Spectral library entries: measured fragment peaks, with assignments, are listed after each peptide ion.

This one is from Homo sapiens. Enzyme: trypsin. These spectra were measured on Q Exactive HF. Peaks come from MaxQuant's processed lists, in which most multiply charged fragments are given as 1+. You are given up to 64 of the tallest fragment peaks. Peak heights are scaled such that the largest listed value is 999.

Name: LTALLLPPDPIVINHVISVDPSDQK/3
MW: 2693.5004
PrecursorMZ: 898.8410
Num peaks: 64
183.1487 54 LP-CO internal
185.1279 66 AL internal
197.1279 128 b2-H2O
199.1799 47 LL-CO internal
211.1437 48 LP internal
215.1387 47 b2
227.1749 103 LL internal
257.1602 63 y2-H2O
258.1435 117 y2-NH3
268.1652 329 b3-H2O
275.1713 130 y2
286.1756 300 b3
298.2119 114 ALL internal
310.1389 236 PPD internal
310.2103 97 PIV internal
354.2368 115
371.2640 159 a4
381.2488 266 b4-H2O
390.1973 39 y3
399.2595 418 b4
411.2970 45 ALLL internal
423.2949 44 PIVI internal
428.1746 83 PSDQ internal
467.3219 150
484.3484 130 a5
494.3335 210 b5-H2O
512.3434 278 b5
520.2748 66 PPDPI internal
556.2732 61 y5-H2O
557.2616 59
574.2820 999 y5
580.4059 48
591.3521 44
607.4156 63 b6-H2O
619.3444 124 PPDPIV internal
625.4267 43 b6
689.3093 132 y6
732.4283 112
773.4700 54
846.4744 78
875.4081 170 y8
983.5264 120
983.5353 140
988.4917 184 y9
1026.5388 63 y19-H2O^2
1054.6206 49
1082.5964 250
1087.5631 85 y10
1187.6779 162
1195.6810 193
1224.6246 75 y11
1264.7047 83
1363.7732 57
1381.7845 82
1399.7717 40
1400.7487 47
1451.7444 48 y13
1479.7928 44
1496.8092 635
1550.8097 39 y14
1760.9550 321 y16
1795.9099 100
1973.0226 150 y18
2070.0828 888 y19
Est. probability: 99%

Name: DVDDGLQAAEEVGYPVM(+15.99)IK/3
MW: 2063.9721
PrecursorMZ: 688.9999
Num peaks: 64
147.1134 163 y1
159.0916 73
169.0970 93
169.1339 184
171.1126 55
173.0920 54
183.1124 118
185.0922 109
187.1078 999 a2
193.0975 91
197.1283 261
200.1029 84
201.0870 132
201.1231 79
211.1074 83
213.0863 55
215.1021 245 b2
216.0986 83
228.1333 136
230.1135 66
231.0975 75
233.1299 58
241.0809 92
259.0924 93
260.1957 79 y2
280.1654 147
286.1429 53
288.0826 215 DDG internal
302.1803 131 y5^2
302.2313 93
329.1840 65
330.1299 95 b3
343.2347 256 y3-CH4SO
344.1630 608 PVM(+15.99) internal
355.1616 59
373.1736 73
386.1677 52
393.2510 54
401.1673 132 DDGL internal
407.2327 332 y3
417.2159 67 VGYP internal
429.2484 55
442.3015 66 y4-CH4SO
457.2469 111 PVM(+15.99)I internal
484.1657 53 b5-H2O
500.2447 54
502.1789 86 b5
506.3010 94 y4
511.2137 59
513.2142 58
529.2267 162
539.3560 766 y5-CH4SO
564.2458 51
587.2639 60 a6
603.3560 839 y5
615.2611 83 b6
700.3293 56
702.4142 79 y6-CH4SO
759.4410 426 y7-CH4SO
766.4199 108 y6
814.3594 169 b8
823.4376 375 y7
858.5166 61
1376.7581 143
Est. probability: 99%

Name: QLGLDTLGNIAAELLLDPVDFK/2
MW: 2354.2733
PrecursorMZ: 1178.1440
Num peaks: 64
147.1127 36 y1
169.1339 61 PV-CO internal
171.1132 30 LG internal
196.1440 35
197.1288 119 PV internal
214.1548 114 a2
215.1393 33 TL internal
217.0816 55 DT internal
224.1394 30 b2-H2O
225.1234 45 b2-NH3
227.1752 35 LL internal
242.1494 102 b2
272.1236 35 AAE internal
285.1548 41 LGN internal
286.1388 77 GLD internal
294.1462 26
294.1811 226 y2
299.1712 86 b3
312.1549 247 DPV internal
314.1706 43 AEL internal
330.1664 24 LDT internal
367.2344 72
369.1781 29
385.2075 66 IAAE internal
387.1871 63 GLDT internal
394.2457 25 b4-H2O
395.2271 78 b4-NH3
399.2229 28 LGLD internal
409.2076 199 y3
427.1824 33 DPVD internal
431.2282 57
459.2230 76 PVDF internal
482.2594 44
498.2937 54
500.2673 24
508.2757 24 y4
509.2734 52 b5-H2O
510.2618 60
587.3207 54 y5-H2O
593.2933 103
605.3288 999 y5
610.3210 40 b6-H2O
611.2979 146 b6-NH3
628.3275 24 b6
652.3328 44
678.3849 32
706.3743 29
720.3593 151 y6
723.3988 29 b7-H2O
781.4034 23 b8-NH3
782.4360 26
833.4401 124 y7
878.4868 26
894.4651 37 b9-H2O
895.4613 38 b9-H2O 13C
946.5240 89 y8
1008.5366 76 b10-NH3
1059.6049 49 y9
1188.6460 35 y10
1259.6819 81 y11
1278.6750 23 b13-H2O
1330.7224 125 y12
1614.8716 28 y15
1615.8879 33 y15 13C
Est. probability: 99%